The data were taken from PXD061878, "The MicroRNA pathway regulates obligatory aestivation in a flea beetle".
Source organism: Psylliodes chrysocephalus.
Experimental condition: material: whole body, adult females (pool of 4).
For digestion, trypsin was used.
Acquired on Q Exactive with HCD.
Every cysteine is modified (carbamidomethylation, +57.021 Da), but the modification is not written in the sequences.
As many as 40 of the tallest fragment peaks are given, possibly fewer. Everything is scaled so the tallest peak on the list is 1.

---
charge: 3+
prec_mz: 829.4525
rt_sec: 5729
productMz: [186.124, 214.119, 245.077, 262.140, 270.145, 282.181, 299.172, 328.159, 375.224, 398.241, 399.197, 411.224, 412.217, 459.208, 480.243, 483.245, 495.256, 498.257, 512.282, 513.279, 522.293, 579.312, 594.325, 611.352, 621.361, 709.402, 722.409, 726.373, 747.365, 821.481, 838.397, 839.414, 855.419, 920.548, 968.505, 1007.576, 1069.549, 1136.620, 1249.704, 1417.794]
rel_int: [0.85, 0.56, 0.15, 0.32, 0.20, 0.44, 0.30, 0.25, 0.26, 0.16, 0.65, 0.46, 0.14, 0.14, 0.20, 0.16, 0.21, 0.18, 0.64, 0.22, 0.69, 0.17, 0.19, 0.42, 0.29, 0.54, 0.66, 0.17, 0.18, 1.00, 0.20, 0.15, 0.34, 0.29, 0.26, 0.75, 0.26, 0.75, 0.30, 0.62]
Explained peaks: 262.140 y2 +DK, 375.224 y3 +L, 522.293 y4 +F, 621.361 y5 +V, 722.409 y6 +T, 821.481 y7 +V, 920.548 y8 +V, 1007.576 y9 +S, 1136.620 y10 +E, 1249.704 y11 +I, 1417.794 y13 +PA, 709.402 y13++, 214.119 b2 +NV, 328.159 b3 +N, 399.197 b4 +A, 512.282 b5 +L, 611.352 b6 +V, 726.373 b7 +D, 855.419 b8 +E, 968.505 b9 +I, 1069.549 b10 +T, 495.256 b5-NH3, 594.325 b6-NH3, 838.397 b8-NH3, 186.124 a2, 245.077 internal DE, 270.145 internal TPA, 282.181 internal PAI, 299.172 internal NAL, 398.241 internal VNAL, 411.224 internal PAIE, 459.208 internal DEIT, 498.257 internal PAIES
Proposed sequence: NVNALVDEITPAIESVVTVFLDK, probability 0.99
Mods: none
Chemical formula: C112H184N26O37
Theoretical neutral mass: 2485.3316 Da
Precursor mass error: +1.6 ppm
Matched intensity: 92%
Cleavages seen: 19 of 22
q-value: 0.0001
Source protein: Protein takeout-like (PSYICH_LOCUS2426, A0A9P0G4A9)
Protein positions: 213-235
Precursor neutral mass: 2485.336 Da
Stretches of unproven order: N1-V2, P11-A12, D22-K23